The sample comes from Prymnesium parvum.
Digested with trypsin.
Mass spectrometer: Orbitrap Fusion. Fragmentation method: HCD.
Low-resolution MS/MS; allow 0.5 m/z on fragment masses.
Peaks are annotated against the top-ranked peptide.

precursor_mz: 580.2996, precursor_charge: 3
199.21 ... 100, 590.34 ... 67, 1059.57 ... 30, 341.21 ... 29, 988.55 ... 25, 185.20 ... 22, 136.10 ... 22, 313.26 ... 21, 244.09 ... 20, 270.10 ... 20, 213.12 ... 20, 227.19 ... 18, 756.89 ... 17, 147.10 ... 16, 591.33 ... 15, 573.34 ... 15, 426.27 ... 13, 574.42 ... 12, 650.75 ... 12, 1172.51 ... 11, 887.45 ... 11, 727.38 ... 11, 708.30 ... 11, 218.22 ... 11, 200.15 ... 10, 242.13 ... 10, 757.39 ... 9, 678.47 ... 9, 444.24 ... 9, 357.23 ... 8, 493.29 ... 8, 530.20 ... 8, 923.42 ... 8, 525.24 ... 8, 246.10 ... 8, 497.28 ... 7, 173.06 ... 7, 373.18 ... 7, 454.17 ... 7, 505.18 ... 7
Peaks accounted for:
mz,ion
199.21,a(2)
590.34,y(6)
1059.57,y(10)
988.55,y(9)
227.19,b(2)
756.89,y(15)(2+)
147.10,y(1)
591.33,y(6) iso1
573.34,y(6)-17
650.75,y(13)(2+)
1172.51,y(11)
887.45,y(8)
727.38,y(7)
708.30,y(14)(2+)
218.22,y(2)
444.24,y(8)(2+)
493.29,y(5)
530.20,y(10)(2+)
505.18,y(15)(3+)
Proposed sequence: LIPDGALATC[Carbamidomethyl]HPGFAAK, 0.99
Chemical formula: C78H123N21O22S
Mass error: -5.9 ppm
Matched intensity: 59%
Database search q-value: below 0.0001
Protein match: DJ-1/PfpI domain-containing protein (AB1Y20_013795, A0AB34IGT6)
Position in protein: 114-130
Taxon: Prymnesium parvum
Measured neutral mass: 1737.877 Da
Residues the ladder does not order: G5-A6, G13-A15